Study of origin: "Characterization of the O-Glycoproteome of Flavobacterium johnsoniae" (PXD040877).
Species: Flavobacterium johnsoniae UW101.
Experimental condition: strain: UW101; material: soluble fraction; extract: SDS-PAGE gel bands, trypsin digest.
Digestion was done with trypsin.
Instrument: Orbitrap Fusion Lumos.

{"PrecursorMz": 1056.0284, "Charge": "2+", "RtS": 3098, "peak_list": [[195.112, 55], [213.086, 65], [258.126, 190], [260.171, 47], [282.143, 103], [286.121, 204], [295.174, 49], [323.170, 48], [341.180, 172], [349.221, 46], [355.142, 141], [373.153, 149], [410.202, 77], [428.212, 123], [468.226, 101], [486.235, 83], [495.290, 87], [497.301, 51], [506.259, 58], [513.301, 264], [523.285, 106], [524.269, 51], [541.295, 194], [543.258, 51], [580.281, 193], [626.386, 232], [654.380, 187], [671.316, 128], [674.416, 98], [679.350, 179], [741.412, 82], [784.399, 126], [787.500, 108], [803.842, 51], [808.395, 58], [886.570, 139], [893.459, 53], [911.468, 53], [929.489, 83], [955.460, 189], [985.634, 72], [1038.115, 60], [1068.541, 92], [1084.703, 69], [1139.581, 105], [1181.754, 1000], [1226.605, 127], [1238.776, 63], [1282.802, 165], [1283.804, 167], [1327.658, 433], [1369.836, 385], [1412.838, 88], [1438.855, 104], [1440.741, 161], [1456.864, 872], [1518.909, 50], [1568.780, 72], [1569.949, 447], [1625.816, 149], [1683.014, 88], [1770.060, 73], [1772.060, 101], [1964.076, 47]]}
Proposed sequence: [Delta:H(2)C(2)]-VC[Carbamidomethyl]SLGQITSALFEVGGQYR
Estimated probability: 90%
PTMs: an acetaldehyde adduct on the N-terminus and carbamidomethylation on C2 | Precursor mass error: -4.5 ppm | Matched intensity: 30% | Backbone bonds with an ion: 13 of 18 | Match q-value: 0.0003 | Protein: Fused isobutyryl-CoA mutase (icmF, A5FHG1)
Assignments: 1327.658 -> y12; 286.121 -> b2; 580.281 -> y5; 258.126 -> a2; 955.460 -> y8; 679.350 -> y6; 1440.741 -> y13; 1625.816 -> y15; 373.153 -> b3; 355.142 -> b3-18; 671.316 -> b6; 1226.605 -> y11; 784.399 -> b7; 1139.581 -> y10; 468.226 -> b4-18; 1068.541 -> y9; 486.235 -> b4; 808.395 -> y7; 543.258 -> b5